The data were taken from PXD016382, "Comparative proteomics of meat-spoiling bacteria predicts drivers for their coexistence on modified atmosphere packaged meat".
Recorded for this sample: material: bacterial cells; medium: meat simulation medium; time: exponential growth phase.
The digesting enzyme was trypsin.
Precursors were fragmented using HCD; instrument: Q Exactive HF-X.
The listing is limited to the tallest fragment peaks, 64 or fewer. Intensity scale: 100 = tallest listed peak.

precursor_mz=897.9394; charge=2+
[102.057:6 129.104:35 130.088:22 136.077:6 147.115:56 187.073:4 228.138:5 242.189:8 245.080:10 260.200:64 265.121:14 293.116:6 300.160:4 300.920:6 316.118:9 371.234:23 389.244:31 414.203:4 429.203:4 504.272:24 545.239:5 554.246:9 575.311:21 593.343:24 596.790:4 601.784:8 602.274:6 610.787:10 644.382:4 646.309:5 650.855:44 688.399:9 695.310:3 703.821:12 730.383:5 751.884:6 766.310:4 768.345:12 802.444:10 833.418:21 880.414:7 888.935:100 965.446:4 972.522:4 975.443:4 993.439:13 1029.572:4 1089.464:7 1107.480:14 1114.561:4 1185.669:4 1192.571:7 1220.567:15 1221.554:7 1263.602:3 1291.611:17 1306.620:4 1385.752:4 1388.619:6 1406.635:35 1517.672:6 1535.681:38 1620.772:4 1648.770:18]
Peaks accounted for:
  102.057 a1
  129.104 y1-H2O
  130.088 y1-NH3
  136.077 immonium Y
  147.115 y1
  187.073 internal AD
  228.138 internal NI
  242.189 y2-H2O
  245.080 internal DE
  260.200 y2
  265.121 a2
  293.116 b2
  300.160 internal LAD
  316.118 internal ADE
  371.234 y3-H2O
  389.244 y3
  414.203 internal NLAD
  429.203 internal LADE
  504.272 y4
  545.239 b9-H2O++
  554.246 b9++
  575.311 y5
  593.343 y10++
  601.784 b10-H2O++
  602.274 b10-NH3++
  610.787 b10++
  646.309 b11++
  650.855 y11++
  688.399 y6
  695.310 b12-NH3++
  703.821 b12++
  751.884 y13++
  766.310 b6
  768.345 b13++
  802.444 y7
  833.418 y14++
  888.935 parent-H2O++
  965.446 a8
  993.439 b8
  1029.572 y9
  1089.464 b9-H2O
  1107.480 b9
  1185.669 y10
  1192.571 a10
  1220.567 b10
  1291.611 b11
  1388.619 b12-H2O
  1406.635 b12
  1517.672 b13-H2O
  1535.681 b13
  1620.772 a14
  1648.770 b14
Possible identities:
1) EYSDDRNINLADELK	99%
Modifications: none; Monoisotopic mass: 1793.8432 Da; Error: +11.7 ppm; Matched intensity: 94%; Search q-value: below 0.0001; Source protein: 30S ribosomal protein S1 (rpsA, A0AB35G0T7); Protein positions: 54-68; Precursor neutral mass: 1793.864 Da